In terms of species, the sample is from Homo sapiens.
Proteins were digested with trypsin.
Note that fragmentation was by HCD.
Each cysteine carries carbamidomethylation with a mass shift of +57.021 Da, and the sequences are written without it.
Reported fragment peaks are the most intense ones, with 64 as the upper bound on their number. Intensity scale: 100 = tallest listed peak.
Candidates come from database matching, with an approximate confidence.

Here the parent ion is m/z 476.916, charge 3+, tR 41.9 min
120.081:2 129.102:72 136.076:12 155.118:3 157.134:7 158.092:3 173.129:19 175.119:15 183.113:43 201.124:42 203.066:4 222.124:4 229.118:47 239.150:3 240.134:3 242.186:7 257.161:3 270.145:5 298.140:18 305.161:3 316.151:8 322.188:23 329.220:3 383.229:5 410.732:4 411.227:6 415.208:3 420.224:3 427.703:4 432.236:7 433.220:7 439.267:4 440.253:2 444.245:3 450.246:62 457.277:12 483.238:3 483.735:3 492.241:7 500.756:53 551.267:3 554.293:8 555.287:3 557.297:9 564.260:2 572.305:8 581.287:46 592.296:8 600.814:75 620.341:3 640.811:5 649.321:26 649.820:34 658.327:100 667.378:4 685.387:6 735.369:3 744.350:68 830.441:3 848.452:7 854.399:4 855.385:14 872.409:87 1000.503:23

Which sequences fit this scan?
IDSIKQYMQFR
Reliability: almost certain
Other contenders: none

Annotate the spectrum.
120.08 (imm. F) | 136.08 (imm. Y) | 158.09 (y1-NH3) | 175.12 (y1) | 201.12 (a2) | 203.07 (internal DS) | 229.12 (b2) | 242.19 (internal IK) | 257.16 (internal KQ) | 298.14 (b3-H2O) | 305.16 (y2-NH3) | 316.15 (b3) | 322.19 (y2) | 329.22 (internal SIK) | 411.23 (b4-H2O) | 420.22 (internal KQY) | 432.24 (y3-H2O) | 433.22 (y3-NH3) | 444.25 (internal DSIK) | 450.25 (y3) | 457.28 (internal SIKQ) | 492.24 (y7-NH3++) | 500.76 (y7++) | 551.27 (internal KQYM) | 557.30 (y8++) | 564.26 (y4-NH3) | 581.29 (y4) | 592.30 (y9-NH3++) | 600.81 (y9++) | 649.32 (y10-H2O++) | 649.82 (y10-NH3++) | 658.33 (y10++) | 667.38 (b6-H2O) | 685.39 (b6) | 744.35 (y5) | 830.44 (b7-H2O) | 848.45 (b7) | 855.39 (y6-NH3) | 872.41 (y6) | 1000.50 (y7)

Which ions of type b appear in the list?
b2, b3, b6 and b7.